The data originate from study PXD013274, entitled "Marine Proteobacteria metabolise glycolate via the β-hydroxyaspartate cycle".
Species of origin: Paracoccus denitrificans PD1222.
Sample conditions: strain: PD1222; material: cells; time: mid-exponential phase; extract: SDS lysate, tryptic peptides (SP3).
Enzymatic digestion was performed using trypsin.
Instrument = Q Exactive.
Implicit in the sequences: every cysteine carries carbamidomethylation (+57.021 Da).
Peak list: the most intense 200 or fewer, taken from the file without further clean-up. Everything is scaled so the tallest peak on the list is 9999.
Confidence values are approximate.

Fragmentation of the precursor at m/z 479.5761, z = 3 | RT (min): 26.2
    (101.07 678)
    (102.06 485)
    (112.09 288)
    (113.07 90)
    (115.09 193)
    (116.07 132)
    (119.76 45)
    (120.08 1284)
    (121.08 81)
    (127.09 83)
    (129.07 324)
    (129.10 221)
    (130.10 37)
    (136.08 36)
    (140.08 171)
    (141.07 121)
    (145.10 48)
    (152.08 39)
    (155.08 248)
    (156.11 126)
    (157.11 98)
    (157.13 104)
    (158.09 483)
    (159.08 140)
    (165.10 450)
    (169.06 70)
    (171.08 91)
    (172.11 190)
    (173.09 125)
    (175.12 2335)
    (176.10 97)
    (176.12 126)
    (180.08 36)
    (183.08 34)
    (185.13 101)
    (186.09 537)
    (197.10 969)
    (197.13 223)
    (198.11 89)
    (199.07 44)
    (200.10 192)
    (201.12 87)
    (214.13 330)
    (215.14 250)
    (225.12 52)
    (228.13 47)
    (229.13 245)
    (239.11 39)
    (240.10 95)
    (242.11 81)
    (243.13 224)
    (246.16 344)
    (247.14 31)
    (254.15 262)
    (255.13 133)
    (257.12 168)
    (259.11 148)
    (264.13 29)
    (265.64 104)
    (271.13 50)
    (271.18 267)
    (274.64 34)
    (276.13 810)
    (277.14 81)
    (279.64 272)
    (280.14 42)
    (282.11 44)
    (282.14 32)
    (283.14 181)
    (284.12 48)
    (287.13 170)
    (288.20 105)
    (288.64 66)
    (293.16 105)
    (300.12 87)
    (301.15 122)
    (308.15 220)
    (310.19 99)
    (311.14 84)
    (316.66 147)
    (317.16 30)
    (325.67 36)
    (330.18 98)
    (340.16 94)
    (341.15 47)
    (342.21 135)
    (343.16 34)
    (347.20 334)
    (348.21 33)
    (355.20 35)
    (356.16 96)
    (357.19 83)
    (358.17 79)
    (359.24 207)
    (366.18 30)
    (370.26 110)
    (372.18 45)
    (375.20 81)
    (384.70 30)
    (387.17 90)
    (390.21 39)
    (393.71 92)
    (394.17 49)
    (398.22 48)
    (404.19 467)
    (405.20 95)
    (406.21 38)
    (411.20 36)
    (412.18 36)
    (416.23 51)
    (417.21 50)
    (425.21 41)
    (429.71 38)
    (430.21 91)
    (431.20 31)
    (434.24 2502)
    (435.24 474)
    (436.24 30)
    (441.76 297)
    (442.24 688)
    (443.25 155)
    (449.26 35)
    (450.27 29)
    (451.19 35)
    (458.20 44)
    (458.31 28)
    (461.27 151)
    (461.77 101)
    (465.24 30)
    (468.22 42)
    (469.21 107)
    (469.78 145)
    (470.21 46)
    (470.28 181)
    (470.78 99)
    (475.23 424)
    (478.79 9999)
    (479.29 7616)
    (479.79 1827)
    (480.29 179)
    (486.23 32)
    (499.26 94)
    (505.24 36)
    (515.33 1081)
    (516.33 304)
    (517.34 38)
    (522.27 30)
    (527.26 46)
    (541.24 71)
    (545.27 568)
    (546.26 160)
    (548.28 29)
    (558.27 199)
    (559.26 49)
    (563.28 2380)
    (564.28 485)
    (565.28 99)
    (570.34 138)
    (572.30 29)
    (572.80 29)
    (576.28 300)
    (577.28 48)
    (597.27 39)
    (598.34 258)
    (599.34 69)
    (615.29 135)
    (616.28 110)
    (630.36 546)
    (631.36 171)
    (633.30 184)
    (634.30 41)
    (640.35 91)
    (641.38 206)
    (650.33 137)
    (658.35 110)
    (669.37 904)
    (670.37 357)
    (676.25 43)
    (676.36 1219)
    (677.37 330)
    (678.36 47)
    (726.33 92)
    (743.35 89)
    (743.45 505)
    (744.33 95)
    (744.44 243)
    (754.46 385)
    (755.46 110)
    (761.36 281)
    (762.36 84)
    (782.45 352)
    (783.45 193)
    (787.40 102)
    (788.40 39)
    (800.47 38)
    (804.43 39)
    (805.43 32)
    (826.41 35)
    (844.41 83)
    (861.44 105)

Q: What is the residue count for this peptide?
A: Residues: 13.

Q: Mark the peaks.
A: y1 (175.12) | y2 (246.16) | y3 (347.20) | y4 (434.24) | y5 (563.28) | y5 2+ (282.14) | y6 (676.36) | y7 (804.43) | y8 (861.44) | b2 (276.13) | b3 (404.19) | b4 (475.23) | b5 (576.28) | b6 (633.30) | b7 (761.36) | y1-H2O (157.11) | y1-NH3 (158.09) | y2-NH3 (229.13) | y3-NH3 (330.18) | y3-H2O 2+ (165.10) | y4-H2O (416.23) | y4-NH3 (417.21) | y5-H2O (545.27) | y6-H2O (658.35) | y7-NH3 (787.40) | y7-H2O 2+ (393.71) | y8-NH3 (844.41) | y11-H2O 2+ (572.30) | b2-NH3 (259.11) | b3-NH3 (387.17) | b4-NH3 (458.20) | b5-H2O (558.27) | b6-H2O (615.29) | b6-NH3 (616.28) | b7-H2O (743.35) | b7-NH3 (744.33) | a5 (548.28) | internal-TG-H2O (141.07) | internal-AT-CO (145.10) | internal-AT-H2O (155.08) | internal-TG (159.08) | internal-QA-CO (172.11) | internal-AT (173.09) | internal-GQ (186.09) | internal-QA (200.10) | internal-LE-CO (215.14) | internal-LE-H2O (225.12) | internal-LE (243.13) | internal-QQ (257.12) | internal-QAT-H2O (283.14) | internal-TGQ (287.13) | internal-QAT (301.15) | internal-QATG (358.17) | immonium Q (101.07) | immonium E (102.06) | immonium R-NH3 (112.09) | immonium F (120.08) | immonium F iso1 (121.08) | y1 iso1 (176.12) | b2 iso1 (277.14) | y3 iso1 (348.21) | b3 iso1 (405.20) | y4 iso1 (435.24) | y4 iso2 (436.24) | y5 iso1 (564.28) | y5 iso2 (565.28) | y11-H2O 2+ iso1 (572.80) | b5 iso1 (577.28) | b6 iso1 (634.30) | y6 iso1 (677.37) | y6 iso2 (678.36) | b7 iso1 (762.36) | y7-NH3 iso1 (788.40) | y7 iso1 (805.43)

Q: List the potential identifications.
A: FQQATGQLESTAR (high)
Likely co-fragmented peptide: GRLDGVAIR, 2+, precursor 478.79. Ions: b2 (214.13) | y2 (288.20) | y3 (359.24) | b4 (442.24) | y4 (458.31) | b5 (499.26) | y5 (515.33) | y6 (630.36) | b7 (669.37) | b8 (782.45)